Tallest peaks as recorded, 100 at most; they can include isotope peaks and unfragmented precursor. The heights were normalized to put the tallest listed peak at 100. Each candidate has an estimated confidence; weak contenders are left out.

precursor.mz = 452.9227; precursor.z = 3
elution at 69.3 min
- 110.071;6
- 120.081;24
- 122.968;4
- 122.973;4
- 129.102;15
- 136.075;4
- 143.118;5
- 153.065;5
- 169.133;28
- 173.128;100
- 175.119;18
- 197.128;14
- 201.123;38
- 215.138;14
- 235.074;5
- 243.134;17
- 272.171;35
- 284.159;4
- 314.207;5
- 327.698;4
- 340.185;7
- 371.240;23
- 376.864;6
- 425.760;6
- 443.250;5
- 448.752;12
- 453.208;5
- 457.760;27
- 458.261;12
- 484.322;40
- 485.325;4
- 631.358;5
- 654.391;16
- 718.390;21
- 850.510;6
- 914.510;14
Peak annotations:
175.119: y1 +R
272.171: y2 +P
371.240: y3 +V
484.322: y4 +I
631.358: y5 +M[+15.9949]
718.390: y6 +S
914.510: y8 +PV
457.760: y8²⁺
201.123: b2 +SL
314.207: b3 +I
443.250: b4 +E
654.391: y6-CH4SO
850.510: y8-CH4SO
425.760: y8-CH4SO²⁺
448.752: y8-H2O²⁺
173.128: a2
169.133: int PV-CO
197.128: int PV
215.138: int IE-CO
235.074: int SM[+15.9949]
243.134: int IE
284.159: int PVS
340.185: int IEP
458.261: y8²⁺ M+1
485.325: y4 M+1
Putative peptide: SLIEPVSM[+15.9949]IVPR
Estimated probability: 0.99
Modifications: oxidation on M8
Mass error: -1.5 ppm
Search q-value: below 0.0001
Species: Mus musculus
Precursor neutral mass: 1355.746 Da

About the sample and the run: The sample comes from Mus musculus. Sample conditions: material: brain lysate; extract: RNA pulldown eluate (biotin elution). enzyme=trypsin. The instrument in this experiment was Q Exactive HF.